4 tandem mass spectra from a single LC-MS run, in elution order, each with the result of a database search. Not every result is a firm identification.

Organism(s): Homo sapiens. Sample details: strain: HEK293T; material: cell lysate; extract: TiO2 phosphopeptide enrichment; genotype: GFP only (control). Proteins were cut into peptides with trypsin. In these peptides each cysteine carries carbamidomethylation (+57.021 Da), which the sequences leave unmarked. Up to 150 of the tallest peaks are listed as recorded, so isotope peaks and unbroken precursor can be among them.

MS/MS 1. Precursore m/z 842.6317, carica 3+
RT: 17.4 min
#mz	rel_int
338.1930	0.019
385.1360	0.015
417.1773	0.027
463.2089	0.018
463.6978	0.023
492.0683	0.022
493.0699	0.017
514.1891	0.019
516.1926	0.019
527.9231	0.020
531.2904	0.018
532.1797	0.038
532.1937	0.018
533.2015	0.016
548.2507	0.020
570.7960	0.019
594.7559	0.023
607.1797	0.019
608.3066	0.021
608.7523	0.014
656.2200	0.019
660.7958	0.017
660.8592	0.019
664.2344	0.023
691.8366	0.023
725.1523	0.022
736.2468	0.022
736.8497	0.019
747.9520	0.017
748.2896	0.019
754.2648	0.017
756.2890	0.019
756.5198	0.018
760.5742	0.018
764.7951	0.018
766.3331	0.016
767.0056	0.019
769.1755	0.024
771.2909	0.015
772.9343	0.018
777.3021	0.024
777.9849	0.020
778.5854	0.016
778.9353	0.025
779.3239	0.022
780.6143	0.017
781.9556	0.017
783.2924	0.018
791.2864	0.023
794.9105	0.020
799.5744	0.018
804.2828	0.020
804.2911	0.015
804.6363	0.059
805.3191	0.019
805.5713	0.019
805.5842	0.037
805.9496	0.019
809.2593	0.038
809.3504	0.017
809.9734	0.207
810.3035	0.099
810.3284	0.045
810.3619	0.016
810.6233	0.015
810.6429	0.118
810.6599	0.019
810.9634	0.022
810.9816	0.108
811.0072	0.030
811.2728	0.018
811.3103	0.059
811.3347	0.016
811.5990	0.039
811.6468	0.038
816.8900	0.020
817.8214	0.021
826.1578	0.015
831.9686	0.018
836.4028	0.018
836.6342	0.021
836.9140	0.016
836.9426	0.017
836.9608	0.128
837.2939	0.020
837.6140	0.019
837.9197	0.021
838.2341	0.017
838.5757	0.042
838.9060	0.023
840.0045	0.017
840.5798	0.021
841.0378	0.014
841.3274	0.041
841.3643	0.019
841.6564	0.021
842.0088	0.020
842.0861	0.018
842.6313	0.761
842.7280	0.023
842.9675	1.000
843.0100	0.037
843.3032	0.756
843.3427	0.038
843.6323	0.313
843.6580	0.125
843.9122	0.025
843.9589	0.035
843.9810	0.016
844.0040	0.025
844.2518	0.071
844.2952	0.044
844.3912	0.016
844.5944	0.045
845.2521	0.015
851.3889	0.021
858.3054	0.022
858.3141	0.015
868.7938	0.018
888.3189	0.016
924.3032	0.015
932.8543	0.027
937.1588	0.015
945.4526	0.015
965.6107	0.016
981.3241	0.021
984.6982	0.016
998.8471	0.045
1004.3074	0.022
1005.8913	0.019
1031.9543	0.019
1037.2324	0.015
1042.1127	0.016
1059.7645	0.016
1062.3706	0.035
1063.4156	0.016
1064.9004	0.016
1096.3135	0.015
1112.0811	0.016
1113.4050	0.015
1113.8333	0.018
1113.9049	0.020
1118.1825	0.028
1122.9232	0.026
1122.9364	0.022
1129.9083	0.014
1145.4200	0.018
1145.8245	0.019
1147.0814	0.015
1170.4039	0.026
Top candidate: GEDTEMQNDSFHS[Phospho]DS[Phospho]HMDRK
P(correct): 0.50
Runners-up: GEDTEMQNDS[Phospho]FHS[Phospho]DSHMDRK (confidence 0.25); GEDTEMQNDS[Phospho]FHSDS[Phospho]HMDRK (confidence 0.15)
The peaks do not settle the modification site.
Peaks accounted for for the first candidate: b4-H2O = 385.14, b5 = 532.19, b7 = 791.29, parent-H3PO4+++ = 809.97, parent-H3PO4+++ 13C = 810.30, y12++ = 811.27, parent-H2O+++ = 836.63, parent-NH3+++ = 836.96, parent-NH3+++ 13C = 837.29, parent+++ = 842.63, parent+++ 13C = 842.97, parent+++ 13C2 = 843.30, parent+++ 13C3 = 843.63, y16++ = 1062.37, y18++ = 1170.40

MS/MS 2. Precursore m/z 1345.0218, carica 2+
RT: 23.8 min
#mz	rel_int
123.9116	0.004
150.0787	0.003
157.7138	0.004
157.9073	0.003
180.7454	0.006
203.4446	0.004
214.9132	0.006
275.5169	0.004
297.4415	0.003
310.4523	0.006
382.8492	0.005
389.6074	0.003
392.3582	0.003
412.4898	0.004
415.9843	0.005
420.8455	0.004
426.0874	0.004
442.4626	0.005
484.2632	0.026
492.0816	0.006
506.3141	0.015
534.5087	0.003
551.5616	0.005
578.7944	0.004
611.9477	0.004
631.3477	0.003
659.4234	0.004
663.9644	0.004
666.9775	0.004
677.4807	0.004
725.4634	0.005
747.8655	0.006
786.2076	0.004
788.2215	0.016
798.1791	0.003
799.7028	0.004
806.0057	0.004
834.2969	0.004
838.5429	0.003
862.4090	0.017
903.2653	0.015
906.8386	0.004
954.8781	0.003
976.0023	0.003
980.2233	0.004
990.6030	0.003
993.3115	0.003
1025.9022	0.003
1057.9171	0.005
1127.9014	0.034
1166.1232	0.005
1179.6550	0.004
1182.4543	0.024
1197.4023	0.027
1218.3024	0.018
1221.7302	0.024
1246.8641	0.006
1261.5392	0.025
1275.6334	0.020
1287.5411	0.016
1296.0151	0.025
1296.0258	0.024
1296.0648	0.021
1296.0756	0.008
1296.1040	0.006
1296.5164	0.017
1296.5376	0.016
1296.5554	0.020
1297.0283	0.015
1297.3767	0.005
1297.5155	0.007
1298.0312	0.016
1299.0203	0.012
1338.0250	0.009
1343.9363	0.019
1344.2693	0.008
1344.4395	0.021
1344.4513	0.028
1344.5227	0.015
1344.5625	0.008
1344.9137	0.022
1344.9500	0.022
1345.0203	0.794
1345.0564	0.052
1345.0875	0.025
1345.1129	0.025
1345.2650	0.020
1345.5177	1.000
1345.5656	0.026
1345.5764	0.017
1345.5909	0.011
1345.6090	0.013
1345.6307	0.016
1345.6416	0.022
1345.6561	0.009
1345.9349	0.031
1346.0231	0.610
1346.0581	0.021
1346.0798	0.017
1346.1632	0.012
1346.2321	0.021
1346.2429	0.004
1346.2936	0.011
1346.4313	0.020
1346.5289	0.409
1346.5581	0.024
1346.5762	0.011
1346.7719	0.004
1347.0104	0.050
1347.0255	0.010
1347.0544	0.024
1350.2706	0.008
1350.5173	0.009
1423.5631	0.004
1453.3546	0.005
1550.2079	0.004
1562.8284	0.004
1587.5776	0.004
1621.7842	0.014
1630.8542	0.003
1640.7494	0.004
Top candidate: RNNVTNYNTVVET[Phospho]NSDS[Phospho]DDEDK
P(correct): 0.30
Runners-up: RNNVTNYNTVVETNS[Phospho]DS[Phospho]DDEDK (confidence 0.25)
The peaks do not settle the modification site.
Peaks accounted for for the first candidate: b4 = 484.26, y6 = 788.22, b7 = 862.41, y7 = 903.27, b17-H2O++ = 1025.90, b11 = 1275.63, parent-H3PO4++ = 1296.03

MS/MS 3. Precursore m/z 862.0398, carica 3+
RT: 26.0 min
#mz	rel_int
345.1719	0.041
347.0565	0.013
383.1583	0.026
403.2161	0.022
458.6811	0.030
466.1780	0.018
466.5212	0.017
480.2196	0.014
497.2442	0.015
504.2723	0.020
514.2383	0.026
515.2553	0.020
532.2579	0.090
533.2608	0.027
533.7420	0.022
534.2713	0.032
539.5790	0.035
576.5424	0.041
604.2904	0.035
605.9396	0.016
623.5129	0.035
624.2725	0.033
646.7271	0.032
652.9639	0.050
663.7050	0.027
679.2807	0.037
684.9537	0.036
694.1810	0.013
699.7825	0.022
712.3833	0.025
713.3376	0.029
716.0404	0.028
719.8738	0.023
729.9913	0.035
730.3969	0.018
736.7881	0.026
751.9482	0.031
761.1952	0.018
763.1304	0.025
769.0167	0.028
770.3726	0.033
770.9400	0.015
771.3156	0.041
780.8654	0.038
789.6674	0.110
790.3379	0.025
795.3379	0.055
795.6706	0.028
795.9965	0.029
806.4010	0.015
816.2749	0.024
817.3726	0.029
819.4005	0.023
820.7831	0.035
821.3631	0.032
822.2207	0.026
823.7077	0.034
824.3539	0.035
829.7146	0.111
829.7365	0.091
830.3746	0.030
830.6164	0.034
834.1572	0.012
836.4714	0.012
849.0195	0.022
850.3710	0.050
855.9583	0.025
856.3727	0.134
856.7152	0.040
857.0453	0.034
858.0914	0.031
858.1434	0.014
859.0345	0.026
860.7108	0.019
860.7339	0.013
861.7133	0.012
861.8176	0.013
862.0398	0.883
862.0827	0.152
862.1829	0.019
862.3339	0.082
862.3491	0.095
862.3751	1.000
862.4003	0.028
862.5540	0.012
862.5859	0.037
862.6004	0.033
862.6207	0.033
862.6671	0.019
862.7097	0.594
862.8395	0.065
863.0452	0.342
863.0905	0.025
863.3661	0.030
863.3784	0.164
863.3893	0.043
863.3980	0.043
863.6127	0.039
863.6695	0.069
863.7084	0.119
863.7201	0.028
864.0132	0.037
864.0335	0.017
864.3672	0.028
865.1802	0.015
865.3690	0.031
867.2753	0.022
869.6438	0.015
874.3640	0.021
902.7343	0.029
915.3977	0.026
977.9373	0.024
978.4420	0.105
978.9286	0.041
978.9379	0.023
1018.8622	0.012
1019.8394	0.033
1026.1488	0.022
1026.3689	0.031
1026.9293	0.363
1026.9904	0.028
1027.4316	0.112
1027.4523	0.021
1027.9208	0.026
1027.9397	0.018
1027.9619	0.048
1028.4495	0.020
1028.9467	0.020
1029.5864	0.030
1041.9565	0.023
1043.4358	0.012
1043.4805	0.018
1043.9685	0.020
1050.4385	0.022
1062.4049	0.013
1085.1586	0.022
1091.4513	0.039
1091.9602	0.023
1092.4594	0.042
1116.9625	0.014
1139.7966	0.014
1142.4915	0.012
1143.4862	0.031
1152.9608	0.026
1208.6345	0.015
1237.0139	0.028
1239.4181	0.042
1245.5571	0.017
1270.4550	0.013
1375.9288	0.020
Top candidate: LSTTEPSDDDTVS[Phospho]LHSQVSESNR
P(correct): 0.40
Runners-up: LSTTEPS[Phospho]DDDTVSLHSQVSESNR (confidence 0.05); LSTTEPSDDDT[Phospho]VSLHSQVSESNR (confidence 0.05)
The peaks do not settle the modification site.
Peaks accounted for for the first candidate: b4 = 403.22, b5 = 532.26, b5 13C = 533.26, y21+++ = 795.34, y21+++ 13C = 795.67, y7 = 819.40, parent-NH3+++ = 856.37, parent+++ = 862.04, b16-H2O++ = 874.36, y18-H3PO4++ = 977.94, y18++ = 1026.93, y18++ 13C = 1027.43, y18++ 13C2 = 1027.94, y18++ 13C3 = 1028.45, y9 = 1043.48, y19++ = 1091.45, y19++ 13C = 1091.96, y19++ 13C2 = 1092.46, y21-H3PO4++ = 1143.49

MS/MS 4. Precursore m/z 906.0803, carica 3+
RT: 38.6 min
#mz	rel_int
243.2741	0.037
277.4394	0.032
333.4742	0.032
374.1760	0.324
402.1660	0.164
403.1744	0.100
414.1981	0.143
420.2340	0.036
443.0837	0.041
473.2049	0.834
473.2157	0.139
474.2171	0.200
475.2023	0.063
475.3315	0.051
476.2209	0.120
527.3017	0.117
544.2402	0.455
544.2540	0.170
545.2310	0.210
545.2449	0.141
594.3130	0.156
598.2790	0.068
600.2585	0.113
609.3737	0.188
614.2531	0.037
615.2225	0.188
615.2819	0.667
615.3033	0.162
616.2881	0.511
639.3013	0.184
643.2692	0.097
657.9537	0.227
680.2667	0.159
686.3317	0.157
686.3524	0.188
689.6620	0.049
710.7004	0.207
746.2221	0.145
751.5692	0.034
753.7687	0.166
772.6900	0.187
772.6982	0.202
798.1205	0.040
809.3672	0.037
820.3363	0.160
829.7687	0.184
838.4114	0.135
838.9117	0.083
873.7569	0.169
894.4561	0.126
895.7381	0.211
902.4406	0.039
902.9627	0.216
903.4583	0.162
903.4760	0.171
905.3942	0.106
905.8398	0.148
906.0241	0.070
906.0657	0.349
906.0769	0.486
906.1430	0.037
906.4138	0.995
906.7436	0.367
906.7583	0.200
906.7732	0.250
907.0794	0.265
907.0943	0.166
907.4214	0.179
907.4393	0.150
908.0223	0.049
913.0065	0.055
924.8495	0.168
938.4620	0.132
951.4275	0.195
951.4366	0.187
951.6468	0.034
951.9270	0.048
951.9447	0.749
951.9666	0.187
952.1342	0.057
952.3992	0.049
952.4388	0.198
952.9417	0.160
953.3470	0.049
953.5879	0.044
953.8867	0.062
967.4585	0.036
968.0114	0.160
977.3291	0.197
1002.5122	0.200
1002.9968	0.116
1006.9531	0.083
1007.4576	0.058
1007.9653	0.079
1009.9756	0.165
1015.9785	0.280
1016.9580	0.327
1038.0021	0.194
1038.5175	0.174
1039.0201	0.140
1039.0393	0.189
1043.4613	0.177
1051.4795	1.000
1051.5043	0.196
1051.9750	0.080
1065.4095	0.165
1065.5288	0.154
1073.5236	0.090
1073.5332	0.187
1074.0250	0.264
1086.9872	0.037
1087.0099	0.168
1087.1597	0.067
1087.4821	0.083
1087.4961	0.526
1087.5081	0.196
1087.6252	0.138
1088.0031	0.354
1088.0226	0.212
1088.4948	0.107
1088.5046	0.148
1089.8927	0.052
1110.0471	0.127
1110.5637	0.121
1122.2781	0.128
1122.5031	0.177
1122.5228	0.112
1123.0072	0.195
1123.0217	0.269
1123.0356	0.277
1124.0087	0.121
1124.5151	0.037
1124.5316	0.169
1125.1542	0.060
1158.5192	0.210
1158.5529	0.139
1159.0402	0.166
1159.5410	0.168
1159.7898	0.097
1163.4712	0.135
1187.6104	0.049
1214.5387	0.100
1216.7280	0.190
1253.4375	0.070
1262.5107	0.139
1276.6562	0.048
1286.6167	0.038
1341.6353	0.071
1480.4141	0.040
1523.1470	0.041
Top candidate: [Acetyl]-MDLAAAAEPGAGS[Phospho]QHLEVRDEVAEK
P(correct): 0.90
Peaks accounted for: a3 = 374.18, b3 = 402.17, b4 = 473.20, b5 = 544.24, b5 13C = 545.24, y10++ = 594.31, b6 = 615.28, b6 13C = 616.29, y17-H3PO4++ = 902.44, parent+++ = 906.08, parent+++ 13C = 906.41, parent+++ 13C2 = 906.74, parent+++ 13C3 = 907.08, b10-H2O = 951.43, y17++ = 951.44, y19-H3PO4++ = 1002.51, y18-H2O++ = 1006.95, y18-H2O++ 13C = 1007.46, y18-H2O++ 13C2 = 1007.97, y18++ = 1015.98, y20-H3PO4++ = 1038.00, y19++ = 1051.48, y19++ 13C = 1051.98, y21-H3PO4++ = 1073.53, y20++ = 1087.01, y21++ = 1122.52, y21++ 13C = 1123.02, y10 = 1187.61